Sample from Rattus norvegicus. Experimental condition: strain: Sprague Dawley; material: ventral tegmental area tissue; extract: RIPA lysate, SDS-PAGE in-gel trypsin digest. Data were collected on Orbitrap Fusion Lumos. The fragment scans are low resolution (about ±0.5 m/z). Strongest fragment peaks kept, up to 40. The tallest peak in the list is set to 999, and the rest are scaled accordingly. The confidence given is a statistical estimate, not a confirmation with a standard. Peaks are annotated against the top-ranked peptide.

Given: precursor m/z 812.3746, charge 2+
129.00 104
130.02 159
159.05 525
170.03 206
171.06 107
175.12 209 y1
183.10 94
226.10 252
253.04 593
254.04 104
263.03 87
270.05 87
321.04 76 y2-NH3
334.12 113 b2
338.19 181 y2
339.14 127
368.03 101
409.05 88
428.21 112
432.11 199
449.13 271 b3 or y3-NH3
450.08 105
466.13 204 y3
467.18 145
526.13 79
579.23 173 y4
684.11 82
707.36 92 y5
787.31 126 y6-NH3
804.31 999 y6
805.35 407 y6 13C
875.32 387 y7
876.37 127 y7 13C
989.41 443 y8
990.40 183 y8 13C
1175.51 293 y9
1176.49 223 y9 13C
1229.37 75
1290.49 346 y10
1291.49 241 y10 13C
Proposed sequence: WM(ox)DWNAPQIQYR (firm)
Modifications: oxidation on M2
Formula: C74H102N20O20S
Calculated monoisotopic mass: 1622.7300 Da
Intensity explained: 60%
Protein: Neural cell adhesion molecule L1 (L1cam, Q05695)
Protein positions: 739-750
Protein's organism: Rattus norvegicus
Neutral mass: 1622.735 Da
Order not fixed by the main ion series: W1-M2